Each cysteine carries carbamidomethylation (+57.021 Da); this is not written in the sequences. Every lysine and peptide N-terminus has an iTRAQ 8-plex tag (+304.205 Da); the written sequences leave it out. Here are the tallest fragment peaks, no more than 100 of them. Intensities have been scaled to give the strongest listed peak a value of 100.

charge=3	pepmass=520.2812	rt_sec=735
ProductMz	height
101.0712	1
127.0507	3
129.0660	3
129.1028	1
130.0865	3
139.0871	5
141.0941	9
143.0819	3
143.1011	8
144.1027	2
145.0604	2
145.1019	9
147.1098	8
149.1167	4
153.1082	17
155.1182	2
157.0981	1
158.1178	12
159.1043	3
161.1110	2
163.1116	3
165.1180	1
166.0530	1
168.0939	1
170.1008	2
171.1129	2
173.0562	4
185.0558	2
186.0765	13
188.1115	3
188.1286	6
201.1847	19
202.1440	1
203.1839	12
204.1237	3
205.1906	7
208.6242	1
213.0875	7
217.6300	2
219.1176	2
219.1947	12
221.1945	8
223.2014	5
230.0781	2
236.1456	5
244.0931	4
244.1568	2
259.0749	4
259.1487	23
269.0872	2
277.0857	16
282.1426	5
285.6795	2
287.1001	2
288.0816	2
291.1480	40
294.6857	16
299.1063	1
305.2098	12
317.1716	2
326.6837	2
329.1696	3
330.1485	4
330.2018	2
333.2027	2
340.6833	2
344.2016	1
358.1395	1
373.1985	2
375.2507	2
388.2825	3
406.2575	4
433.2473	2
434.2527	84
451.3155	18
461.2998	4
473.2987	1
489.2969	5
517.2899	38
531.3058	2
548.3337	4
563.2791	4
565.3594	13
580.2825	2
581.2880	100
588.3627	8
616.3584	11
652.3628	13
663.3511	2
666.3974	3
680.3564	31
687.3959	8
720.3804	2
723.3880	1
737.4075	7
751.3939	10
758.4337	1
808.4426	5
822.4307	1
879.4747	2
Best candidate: EM(ox)VAAGDNK
Confidence in the match: 0.99
Modifications: oxidation on M2
Precursor mass error: -4.1 ppm
Cleavages seen: 7 of 8
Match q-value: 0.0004
Observed mass: 1557.822 Da
Order not shown by the fragments: G6-D7
Assignments: 581.2880 b2, 434.2527 b1, 517.2899 b2-CH4SO, 680.3564 b3, 451.3155 y1, 565.3594 y2, 652.3628 a3, 305.2098 cleaved tag, 616.3584 b3-CH4SO, 751.3939 b4, 687.3959 b4-CH4SO, 737.4075 y4, 808.4426 y5, 244.0931 int(AGD), 406.2575 a1, 548.3337 y2-NH3, 287.1001 int(GDN), 720.3804 y4-NH3, 723.3880 a4, 822.4307 b5, 358.1395 int(AGDN), 758.4337 b5-CH4SO

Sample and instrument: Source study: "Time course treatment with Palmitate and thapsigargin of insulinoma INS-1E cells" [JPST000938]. Sample species: Rattus rattus. Sample details: material: INS-1E insulinoma cells; strain: INS-1E. Protease for the digest: trypsin. Note that the data were acquired on LTQ Orbitrap Velos with HCD fragmentation.